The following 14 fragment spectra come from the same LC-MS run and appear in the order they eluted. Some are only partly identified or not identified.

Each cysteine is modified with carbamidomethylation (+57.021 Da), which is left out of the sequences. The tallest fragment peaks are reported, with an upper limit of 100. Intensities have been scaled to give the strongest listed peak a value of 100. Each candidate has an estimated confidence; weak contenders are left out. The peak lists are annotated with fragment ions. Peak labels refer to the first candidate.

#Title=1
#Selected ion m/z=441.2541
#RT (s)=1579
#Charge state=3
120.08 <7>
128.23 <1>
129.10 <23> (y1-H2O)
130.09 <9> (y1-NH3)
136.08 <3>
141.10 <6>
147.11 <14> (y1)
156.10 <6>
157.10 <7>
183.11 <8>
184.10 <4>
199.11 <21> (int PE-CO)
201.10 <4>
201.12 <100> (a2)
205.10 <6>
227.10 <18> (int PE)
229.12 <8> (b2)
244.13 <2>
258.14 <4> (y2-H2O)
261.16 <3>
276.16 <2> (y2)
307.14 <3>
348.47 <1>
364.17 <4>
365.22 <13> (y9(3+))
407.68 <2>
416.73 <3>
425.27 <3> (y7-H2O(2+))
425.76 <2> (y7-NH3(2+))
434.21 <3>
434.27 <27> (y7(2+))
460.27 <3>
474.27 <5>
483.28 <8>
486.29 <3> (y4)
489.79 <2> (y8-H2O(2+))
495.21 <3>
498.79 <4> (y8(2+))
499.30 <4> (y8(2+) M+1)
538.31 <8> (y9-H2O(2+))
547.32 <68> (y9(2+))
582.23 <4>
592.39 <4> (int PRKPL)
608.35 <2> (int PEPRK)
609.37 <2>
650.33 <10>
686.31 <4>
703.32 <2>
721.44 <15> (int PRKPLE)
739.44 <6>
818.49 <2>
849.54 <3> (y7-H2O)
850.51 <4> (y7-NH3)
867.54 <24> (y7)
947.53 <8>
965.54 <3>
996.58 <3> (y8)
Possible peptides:
  DLPEPRKPLEK [0.99]
Elemental formula: C59H100N16O18
Monoisotopic mass: 1320.7402 Da
Share of listed intensity explained: 75%
Bond coverage: 6 of 10
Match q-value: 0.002
Peptide ends: one end was not made by the enzyme

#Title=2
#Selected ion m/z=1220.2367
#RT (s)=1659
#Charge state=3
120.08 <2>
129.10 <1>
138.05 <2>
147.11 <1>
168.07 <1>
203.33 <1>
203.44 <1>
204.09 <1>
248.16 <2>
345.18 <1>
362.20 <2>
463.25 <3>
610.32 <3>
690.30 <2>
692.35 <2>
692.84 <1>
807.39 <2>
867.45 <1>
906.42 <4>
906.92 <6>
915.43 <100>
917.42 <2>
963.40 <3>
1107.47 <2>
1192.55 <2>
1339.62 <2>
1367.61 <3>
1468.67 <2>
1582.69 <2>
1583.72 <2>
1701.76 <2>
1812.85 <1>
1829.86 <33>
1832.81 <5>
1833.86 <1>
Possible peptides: no confident match

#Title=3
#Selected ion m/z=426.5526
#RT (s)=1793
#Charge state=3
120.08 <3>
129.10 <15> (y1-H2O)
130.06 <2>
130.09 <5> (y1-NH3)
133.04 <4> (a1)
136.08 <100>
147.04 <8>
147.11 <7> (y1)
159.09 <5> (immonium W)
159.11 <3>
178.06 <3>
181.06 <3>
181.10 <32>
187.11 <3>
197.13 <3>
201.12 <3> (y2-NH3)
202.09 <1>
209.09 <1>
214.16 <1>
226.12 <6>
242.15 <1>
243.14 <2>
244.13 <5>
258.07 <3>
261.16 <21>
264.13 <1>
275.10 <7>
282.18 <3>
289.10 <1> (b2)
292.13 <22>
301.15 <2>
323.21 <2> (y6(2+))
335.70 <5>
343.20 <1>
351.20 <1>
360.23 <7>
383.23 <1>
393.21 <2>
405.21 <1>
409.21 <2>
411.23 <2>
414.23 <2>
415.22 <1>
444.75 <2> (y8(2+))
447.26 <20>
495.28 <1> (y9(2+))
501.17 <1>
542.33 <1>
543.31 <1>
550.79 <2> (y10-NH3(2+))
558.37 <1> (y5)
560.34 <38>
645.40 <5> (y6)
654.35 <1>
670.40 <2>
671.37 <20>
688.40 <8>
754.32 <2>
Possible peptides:
  CQTGWSLRAAK [0.80]

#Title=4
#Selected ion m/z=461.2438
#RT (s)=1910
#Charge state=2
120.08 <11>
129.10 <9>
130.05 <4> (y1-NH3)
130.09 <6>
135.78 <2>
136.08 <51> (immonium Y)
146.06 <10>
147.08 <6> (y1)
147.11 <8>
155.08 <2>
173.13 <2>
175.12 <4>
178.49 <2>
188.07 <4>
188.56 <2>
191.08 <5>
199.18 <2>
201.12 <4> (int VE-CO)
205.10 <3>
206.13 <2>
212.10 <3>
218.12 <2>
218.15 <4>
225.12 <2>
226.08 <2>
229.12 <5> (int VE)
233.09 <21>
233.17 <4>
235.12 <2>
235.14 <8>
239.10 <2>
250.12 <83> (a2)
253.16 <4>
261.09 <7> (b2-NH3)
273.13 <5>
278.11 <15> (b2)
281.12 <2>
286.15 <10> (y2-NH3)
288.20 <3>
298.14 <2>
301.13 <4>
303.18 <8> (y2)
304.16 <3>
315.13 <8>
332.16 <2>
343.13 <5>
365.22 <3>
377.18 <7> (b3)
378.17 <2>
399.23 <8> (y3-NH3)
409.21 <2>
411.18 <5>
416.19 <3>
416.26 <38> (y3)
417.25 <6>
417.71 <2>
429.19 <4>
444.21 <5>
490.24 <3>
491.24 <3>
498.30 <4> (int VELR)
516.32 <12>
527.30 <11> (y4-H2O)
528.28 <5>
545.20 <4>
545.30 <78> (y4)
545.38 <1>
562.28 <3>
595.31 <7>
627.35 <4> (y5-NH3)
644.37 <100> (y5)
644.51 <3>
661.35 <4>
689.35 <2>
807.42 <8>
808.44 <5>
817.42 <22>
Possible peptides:
  NYVELRQ [0.99]
Elemental formula: C40H64N12O13
Monoisotopic mass: 920.4716 Da
Share of listed intensity explained: 62%
Bond coverage: 5 of 6
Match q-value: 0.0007
Peptide ends: one end was not made by the enzyme

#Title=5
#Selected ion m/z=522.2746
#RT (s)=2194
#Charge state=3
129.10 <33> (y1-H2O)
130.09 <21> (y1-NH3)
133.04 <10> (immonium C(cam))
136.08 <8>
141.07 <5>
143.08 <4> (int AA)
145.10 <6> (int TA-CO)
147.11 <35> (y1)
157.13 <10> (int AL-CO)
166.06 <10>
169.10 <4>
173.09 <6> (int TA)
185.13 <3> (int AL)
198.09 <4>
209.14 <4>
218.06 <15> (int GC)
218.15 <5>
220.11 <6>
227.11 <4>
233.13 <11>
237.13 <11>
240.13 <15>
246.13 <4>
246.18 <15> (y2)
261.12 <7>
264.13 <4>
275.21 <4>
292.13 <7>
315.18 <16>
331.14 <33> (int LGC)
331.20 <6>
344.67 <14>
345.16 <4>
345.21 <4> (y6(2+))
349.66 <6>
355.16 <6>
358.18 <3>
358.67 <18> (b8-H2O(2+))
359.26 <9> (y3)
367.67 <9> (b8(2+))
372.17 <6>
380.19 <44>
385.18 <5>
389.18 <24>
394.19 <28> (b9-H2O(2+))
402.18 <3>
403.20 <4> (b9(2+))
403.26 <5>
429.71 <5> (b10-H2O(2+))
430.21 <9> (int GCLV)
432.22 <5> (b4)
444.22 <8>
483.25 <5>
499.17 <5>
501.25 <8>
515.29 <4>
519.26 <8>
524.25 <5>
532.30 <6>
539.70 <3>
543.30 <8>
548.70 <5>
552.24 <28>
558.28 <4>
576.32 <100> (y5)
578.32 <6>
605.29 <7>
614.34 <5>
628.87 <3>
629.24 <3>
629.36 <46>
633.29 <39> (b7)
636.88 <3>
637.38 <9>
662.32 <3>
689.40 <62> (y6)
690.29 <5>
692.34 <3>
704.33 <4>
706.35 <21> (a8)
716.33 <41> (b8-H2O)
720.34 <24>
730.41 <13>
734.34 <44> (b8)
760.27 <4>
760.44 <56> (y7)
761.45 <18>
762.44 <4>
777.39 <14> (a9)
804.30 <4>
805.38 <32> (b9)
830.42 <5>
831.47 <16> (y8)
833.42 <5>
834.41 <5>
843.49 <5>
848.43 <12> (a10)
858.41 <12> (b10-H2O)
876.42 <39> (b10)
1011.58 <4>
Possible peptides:
  SRSTSGGTAALGCLVK [0.99]
Elemental formula: C63H113N21O23S
Monoisotopic mass: 1563.8039 Da
Share of listed intensity explained: 59%
Bond coverage: 9 of 15
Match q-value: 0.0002
Peptide ends: one end was not made by the enzyme

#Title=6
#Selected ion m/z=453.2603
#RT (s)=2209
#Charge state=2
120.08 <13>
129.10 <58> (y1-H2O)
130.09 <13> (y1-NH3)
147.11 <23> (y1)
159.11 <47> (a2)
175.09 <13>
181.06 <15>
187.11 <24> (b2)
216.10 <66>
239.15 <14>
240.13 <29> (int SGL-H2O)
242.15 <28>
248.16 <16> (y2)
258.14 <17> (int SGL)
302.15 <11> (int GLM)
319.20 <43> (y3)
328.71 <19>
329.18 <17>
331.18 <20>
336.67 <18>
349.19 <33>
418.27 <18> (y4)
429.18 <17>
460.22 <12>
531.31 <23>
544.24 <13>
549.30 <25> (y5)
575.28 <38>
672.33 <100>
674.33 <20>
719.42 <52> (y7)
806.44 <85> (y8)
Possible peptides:
  VSGLMVATK [0.99]
Elemental formula: C39H72N10O12S
Monoisotopic mass: 904.5052 Da
Share of listed intensity explained: 49%
Bond coverage: 7 of 8
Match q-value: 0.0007
Peptide ends: one end was not made by the enzyme

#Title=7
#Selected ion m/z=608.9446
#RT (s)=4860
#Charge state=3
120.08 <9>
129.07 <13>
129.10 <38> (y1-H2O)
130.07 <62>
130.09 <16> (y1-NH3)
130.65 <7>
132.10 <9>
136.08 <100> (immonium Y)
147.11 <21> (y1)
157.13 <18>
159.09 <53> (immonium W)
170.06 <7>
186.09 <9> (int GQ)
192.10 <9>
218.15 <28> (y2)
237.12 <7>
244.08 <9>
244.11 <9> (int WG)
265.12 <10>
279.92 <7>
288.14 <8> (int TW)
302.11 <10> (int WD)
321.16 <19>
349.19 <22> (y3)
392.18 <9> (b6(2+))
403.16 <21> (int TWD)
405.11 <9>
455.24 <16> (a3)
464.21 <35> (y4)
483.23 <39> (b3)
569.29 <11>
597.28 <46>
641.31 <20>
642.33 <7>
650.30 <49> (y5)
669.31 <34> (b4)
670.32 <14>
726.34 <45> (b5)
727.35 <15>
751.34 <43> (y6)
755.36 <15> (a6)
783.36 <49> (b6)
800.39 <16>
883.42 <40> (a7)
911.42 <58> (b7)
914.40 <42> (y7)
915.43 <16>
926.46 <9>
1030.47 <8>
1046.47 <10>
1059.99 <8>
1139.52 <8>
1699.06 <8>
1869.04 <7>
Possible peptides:
  RYYWGGQYTWDMAK [0.99]
Elemental formula: C86H113N21O22S
Monoisotopic mass: 1823.8090 Da
Share of listed intensity explained: 67%
Bond coverage: 11 of 13
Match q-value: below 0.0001
Peptide ends: one end was not made by the enzyme

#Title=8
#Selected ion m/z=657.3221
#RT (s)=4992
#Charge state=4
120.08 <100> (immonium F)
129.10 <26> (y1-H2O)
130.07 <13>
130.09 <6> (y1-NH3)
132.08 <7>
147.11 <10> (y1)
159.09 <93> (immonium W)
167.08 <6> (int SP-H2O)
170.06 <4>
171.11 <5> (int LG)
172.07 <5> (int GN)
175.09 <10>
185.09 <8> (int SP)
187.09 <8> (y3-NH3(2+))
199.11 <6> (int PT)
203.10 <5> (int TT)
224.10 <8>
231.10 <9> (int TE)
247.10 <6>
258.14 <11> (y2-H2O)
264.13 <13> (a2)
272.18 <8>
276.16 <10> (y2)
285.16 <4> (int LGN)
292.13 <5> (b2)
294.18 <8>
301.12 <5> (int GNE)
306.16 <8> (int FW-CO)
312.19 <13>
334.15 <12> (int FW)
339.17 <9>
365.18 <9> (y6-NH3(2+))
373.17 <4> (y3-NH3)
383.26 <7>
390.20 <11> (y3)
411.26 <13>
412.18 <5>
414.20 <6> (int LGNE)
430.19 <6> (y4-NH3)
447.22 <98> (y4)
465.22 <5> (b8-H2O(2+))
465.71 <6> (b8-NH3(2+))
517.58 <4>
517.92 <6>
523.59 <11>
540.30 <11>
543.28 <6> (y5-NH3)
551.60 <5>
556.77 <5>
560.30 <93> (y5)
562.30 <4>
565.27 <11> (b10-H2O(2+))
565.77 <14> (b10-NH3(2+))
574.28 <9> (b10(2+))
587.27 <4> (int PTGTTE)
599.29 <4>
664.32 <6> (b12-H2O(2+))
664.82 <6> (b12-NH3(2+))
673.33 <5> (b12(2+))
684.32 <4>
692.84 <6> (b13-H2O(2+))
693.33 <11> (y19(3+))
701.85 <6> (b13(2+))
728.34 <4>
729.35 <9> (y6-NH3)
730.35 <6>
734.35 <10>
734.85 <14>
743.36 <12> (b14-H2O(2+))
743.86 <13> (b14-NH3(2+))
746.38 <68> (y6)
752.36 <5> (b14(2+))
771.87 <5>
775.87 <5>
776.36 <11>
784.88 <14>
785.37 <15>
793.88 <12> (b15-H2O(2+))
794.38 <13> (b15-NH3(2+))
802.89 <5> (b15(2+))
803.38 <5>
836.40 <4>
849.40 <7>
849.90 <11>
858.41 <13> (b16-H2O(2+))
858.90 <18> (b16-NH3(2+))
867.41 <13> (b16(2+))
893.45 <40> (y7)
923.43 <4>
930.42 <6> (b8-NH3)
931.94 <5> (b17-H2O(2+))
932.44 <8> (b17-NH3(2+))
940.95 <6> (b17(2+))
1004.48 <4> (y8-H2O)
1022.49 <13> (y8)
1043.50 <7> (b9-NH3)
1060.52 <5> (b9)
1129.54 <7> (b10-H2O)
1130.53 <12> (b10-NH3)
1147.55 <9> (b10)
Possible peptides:
  QYKEGFGHLSPTGTTEFWLGNEK [0.99]
Elemental formula: C120H172N30O37
Monoisotopic mass: 2625.2500 Da
Share of listed intensity explained: 78%
Bond coverage: 15 of 22
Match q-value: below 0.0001
Peptide ends: one end was not made by the enzyme

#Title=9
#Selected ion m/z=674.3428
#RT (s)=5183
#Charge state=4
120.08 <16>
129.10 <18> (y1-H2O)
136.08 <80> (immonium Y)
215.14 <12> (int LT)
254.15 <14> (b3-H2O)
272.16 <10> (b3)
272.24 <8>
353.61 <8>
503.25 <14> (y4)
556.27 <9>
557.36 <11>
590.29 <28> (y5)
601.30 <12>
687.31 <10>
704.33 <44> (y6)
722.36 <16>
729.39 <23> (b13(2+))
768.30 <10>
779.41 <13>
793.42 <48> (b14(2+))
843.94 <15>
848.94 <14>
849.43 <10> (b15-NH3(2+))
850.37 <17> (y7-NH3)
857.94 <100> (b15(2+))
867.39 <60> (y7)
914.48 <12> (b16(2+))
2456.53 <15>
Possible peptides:
  ASILTHDSSIRYLQEIYNSNNQK [0.90]
Elemental formula: C116H184N34O40
Monoisotopic mass: 2693.3409 Da
Share of listed intensity explained: 76%
Bond coverage: 8 of 22
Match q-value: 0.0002
Peptide ends: one end was not made by the enzyme

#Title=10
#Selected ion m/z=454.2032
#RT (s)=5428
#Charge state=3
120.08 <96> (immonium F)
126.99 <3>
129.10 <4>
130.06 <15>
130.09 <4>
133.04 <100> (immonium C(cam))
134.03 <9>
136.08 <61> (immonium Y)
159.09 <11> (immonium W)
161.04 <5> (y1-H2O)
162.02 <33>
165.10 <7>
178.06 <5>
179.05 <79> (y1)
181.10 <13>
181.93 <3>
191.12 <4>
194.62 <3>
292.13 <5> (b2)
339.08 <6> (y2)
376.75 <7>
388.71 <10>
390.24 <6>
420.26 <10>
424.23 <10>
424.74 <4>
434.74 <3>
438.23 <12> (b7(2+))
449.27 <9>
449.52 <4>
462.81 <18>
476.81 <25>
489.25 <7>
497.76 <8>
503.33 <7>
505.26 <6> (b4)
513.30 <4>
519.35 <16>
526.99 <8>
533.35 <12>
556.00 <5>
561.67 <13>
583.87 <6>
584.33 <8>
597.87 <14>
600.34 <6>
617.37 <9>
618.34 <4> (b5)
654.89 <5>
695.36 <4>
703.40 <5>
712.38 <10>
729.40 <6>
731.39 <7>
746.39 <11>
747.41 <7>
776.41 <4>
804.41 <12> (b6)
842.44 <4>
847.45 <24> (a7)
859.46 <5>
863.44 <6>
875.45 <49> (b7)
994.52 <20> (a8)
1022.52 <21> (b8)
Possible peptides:
  YQGRLWAFCC [0.99]
Elemental formula: C61H85N17O15S2
Monoisotopic mass: 1359.5852 Da
Share of listed intensity explained: 56%
Bond coverage: 7 of 9
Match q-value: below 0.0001
Peptide ends: one end was not made by the enzyme

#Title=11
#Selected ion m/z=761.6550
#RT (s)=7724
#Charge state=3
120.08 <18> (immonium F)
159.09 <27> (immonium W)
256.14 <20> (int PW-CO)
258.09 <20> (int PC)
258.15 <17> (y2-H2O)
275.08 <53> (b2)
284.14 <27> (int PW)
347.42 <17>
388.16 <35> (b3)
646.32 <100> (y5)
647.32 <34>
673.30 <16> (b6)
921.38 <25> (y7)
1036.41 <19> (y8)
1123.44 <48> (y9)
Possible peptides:
  NCLLGDFGPWSDCDPCIEK [0.90]
Elemental formula: C97H143N25O33S3
Monoisotopic mass: 2281.9442 Da
Share of listed intensity explained: 89%
Bond coverage: 7 of 18
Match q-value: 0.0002
Peptide ends: one end was not made by the enzyme

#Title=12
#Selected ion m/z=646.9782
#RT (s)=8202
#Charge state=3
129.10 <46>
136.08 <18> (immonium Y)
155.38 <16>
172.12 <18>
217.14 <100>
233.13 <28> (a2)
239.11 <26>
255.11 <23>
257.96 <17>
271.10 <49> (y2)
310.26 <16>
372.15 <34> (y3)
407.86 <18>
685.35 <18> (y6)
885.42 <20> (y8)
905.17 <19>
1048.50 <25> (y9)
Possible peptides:
  M(+15.99)LEEIMKYEASILTHD [0.50]
  MLEEIM(+15.99)KYEASILTHD [0.35]
Positional isomers that this scan does not fully resolve.

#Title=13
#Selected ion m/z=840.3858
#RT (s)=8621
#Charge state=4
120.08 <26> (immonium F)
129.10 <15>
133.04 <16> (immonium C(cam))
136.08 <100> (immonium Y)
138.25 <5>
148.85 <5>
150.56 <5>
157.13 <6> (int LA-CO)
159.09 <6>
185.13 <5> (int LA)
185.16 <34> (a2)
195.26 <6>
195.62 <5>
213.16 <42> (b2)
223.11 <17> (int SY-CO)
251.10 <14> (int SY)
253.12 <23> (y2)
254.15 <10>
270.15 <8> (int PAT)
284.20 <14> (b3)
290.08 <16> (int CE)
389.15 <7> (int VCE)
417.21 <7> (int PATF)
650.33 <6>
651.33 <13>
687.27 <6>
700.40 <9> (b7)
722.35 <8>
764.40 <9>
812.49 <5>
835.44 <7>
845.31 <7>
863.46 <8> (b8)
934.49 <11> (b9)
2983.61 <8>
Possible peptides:
  VLAPATFYAICQQDSCHQEQVCEVIASYA [0.60]

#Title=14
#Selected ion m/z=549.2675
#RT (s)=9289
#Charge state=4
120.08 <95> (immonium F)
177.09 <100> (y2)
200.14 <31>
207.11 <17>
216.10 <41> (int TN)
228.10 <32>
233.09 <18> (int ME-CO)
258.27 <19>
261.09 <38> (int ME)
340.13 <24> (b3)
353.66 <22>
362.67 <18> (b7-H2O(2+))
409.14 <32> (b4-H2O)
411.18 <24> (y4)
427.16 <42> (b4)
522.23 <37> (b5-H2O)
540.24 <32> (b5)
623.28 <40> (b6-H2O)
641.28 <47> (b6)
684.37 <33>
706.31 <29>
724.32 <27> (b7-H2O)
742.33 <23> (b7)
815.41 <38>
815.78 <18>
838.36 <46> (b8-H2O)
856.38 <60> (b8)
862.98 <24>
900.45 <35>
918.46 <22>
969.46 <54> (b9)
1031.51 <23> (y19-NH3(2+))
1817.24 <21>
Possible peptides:
  DSHSLTTNIMEILRGDFSSA [0.90]
Elemental formula: C92H148N26O34S
Monoisotopic mass: 2193.0372 Da
Share of listed intensity explained: 71%
Bond coverage: 9 of 19
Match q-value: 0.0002
Peptide ends: one end was not made by the enzyme

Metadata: Source species: Homo sapiens. Conditions of this sample: material: L-PRF conditioned medium; extract: conditioned medium, 3 kDa ultrafiltration. Digested with trypsin. Which instrument and fragmentation? LTQ Orbitrap Elite and HCD.